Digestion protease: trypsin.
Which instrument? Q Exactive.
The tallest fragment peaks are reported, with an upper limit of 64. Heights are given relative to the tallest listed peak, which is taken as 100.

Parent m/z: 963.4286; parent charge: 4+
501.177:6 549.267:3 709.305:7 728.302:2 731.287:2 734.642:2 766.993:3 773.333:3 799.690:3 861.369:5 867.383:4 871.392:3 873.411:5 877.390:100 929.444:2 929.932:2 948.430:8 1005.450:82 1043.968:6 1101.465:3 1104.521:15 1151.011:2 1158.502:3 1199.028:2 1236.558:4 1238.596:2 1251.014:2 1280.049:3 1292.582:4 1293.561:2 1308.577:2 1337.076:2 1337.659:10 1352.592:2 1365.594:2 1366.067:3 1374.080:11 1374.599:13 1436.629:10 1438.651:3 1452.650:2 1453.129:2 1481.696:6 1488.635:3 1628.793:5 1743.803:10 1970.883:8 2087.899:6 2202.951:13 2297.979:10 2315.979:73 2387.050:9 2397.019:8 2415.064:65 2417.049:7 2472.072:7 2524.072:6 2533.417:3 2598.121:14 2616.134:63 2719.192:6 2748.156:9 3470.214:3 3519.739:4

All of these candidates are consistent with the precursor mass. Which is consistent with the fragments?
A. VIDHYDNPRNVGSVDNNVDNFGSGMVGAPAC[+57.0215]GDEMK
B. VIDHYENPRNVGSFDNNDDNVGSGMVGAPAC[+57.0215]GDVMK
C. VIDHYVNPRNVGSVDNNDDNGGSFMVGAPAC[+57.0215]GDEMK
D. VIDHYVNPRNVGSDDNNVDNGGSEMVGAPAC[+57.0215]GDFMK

It is B, VIDHYENPRNVGSFDNNDDNVGSGMVGAPAC[+57.0215]GDVMK.

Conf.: high
Interpreted peaks:
501.177	int. PAC[+57.0215]GD
549.267	y(5)
709.305	y(6)
734.642	b(19)+++
871.392	b(7)
877.390	y(8)
929.444	b(16)++
948.430	y(9)
1005.450	y(10)
1043.968	b(18)++
1101.465	b(19)++
1104.521	y(11)
1158.502	b(20)++
1199.028	b(21)-H2O++
1236.558	b(22)++
1238.596	b(10)
1280.049	b(23)++
1292.582	y(13)
1308.577	b(24)++
1337.659	b(11)
1365.594	b(25)-NH3++
1374.080	b(25)++
1436.629	y(15)
1481.696	b(13)
1628.793	b(14)
1743.803	b(15)
2297.979	b(20)-H2O
2315.979	b(20)
2387.050	a(21)
2397.019	b(21)-H2O
2415.064	b(21)
2472.072	b(22)
2598.121	b(24)-H2O
2616.134	b(24)